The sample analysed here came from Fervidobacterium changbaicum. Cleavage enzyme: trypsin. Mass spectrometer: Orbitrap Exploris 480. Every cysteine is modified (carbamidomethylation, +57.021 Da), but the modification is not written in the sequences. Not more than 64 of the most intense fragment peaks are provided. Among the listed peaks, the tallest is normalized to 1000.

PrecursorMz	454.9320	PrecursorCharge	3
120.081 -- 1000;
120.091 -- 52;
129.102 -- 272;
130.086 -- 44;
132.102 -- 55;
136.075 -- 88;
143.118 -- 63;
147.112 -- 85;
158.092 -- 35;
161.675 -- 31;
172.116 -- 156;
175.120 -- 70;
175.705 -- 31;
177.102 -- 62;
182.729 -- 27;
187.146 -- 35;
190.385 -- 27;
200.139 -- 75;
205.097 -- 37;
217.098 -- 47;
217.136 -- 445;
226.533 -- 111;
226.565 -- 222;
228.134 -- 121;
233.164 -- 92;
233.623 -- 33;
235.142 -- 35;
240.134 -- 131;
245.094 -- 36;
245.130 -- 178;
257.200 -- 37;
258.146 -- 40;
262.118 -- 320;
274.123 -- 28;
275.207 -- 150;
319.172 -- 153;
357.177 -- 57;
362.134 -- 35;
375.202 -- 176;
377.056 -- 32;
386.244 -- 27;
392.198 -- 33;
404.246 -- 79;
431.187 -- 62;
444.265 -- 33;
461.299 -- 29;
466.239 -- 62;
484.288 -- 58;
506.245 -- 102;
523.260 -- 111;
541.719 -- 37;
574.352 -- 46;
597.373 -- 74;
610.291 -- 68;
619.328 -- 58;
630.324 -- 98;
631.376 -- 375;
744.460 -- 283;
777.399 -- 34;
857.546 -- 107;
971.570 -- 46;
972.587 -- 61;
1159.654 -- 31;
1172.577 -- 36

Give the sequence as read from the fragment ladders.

Taking the precursor at m/z 454.9320 with its charge of 3+, we get a neutral mass of 1361.774 Da.

In the y series, reading runs from the C-terminus and begins at water plus a proton (19.018):
y1 147.112: +128.094 = K
y2 275.207: +128.095 = K
y3 404.246: +129.039 = E
y5 574.352: +170.106 = tentatively A + V, or G + L/I, order unknown
y6 631.376: +57.024 = G
y7 744.460: +113.084 = L/I
y8 857.546: +113.086 = L/I
y9 971.570: +114.024 = N
From the last y ion to the whole peptide (MH+): 391.21 = a stretch that the mass alone does not identify

In the b series, reading runs from the N-terminus and begins at a proton (1.007):
b2 245.130: +244.123 = tentatively F + P, or L/I + M, order unknown
b3 392.198: +147.068 = F
b4 506.245: +114.047 = N
b5 619.328: +113.083 = L/I

Combined: [244.123 Da]FNLLG[170.106 Da]EKK. These steps give only the mass of each gap. Leu and Ile weigh the same, so both are written L.

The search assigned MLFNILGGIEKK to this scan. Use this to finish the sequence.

ML weighs 244.125, for the gap of 244.123.
GI weighs 170.106, for the gap of 170.106.
Calculated mass 1361.774 Da; observed 1361.774 Da.

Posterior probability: 0.99
Interpreted peaks:
* 147.112 = y1 +K
* 275.207 = y2 +K
* 404.246 = y3 +E
* 574.352 = y5 +GI
* 631.376 = y6 +G
* 744.460 = y7 +L
* 857.546 = y8 +I
* 971.570 = y9 +N
* 245.130 = b2 +ML
* 392.198 = b3 +F
* 506.245 = b4 +N
* 619.328 = b5 +I
* 129.102 = y1-H2O
* 130.086 = y1-NH3
* 386.244 = y3-H2O
* 217.136 = a2
* 200.139 = int(NI-CO)
* 228.134 = int(NI)
* 240.134 = int(EK-H2O)
* 258.146 = int(EK)
* 262.118 = int(FN)
* 357.177 = int(GGIE)
* 375.202 = int(LFN)
* 120.081 = immonium F